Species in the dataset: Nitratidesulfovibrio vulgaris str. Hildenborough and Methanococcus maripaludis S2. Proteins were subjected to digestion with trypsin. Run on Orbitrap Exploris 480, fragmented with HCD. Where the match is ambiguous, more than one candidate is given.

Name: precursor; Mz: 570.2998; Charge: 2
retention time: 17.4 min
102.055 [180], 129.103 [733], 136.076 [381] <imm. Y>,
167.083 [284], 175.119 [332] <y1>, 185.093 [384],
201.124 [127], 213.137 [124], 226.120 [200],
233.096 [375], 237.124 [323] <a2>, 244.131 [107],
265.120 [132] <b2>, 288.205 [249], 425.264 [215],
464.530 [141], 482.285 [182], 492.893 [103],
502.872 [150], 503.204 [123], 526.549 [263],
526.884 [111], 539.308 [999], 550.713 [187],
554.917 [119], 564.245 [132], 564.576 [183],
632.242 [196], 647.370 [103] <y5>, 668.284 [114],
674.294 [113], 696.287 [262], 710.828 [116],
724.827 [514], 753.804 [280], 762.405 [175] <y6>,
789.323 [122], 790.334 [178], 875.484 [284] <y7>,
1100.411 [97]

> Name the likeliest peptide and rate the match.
{"TYLDMNKVR": "99%"}

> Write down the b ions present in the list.
b2.

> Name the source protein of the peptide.
Peptidase, M16 family (DVU_1430, Q72C54, Nitratidesulfovibrio vulgaris), residues 854 to 862.